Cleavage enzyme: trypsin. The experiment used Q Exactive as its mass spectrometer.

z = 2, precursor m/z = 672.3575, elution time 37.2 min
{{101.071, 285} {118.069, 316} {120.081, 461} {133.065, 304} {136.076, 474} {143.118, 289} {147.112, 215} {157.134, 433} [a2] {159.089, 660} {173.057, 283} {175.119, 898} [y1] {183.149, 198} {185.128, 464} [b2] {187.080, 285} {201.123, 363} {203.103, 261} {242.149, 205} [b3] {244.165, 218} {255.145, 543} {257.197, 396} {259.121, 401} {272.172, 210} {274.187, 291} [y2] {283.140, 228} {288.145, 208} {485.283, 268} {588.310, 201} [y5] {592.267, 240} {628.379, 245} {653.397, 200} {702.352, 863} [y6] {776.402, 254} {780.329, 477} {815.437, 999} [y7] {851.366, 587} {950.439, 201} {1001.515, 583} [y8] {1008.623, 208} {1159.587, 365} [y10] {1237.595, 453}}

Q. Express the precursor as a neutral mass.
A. Result 1342.700 Da; calc: (m/z − 1.00728) × 2.

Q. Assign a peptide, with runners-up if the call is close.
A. IAGTWLNNAEVR
Certainty: almost certain, 99%

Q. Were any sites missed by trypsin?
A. The peptide contains none.

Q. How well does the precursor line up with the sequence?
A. The calculated m/z is 672.3570, so the error is +0.8 ppm.

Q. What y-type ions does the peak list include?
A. y1, y2, y5, y6, y7, y8 and y10.

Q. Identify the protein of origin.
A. Carboxypeptidase (LOC112286393, A0A2K1K4G9, Physcomitrium patens), residues 364 to 375.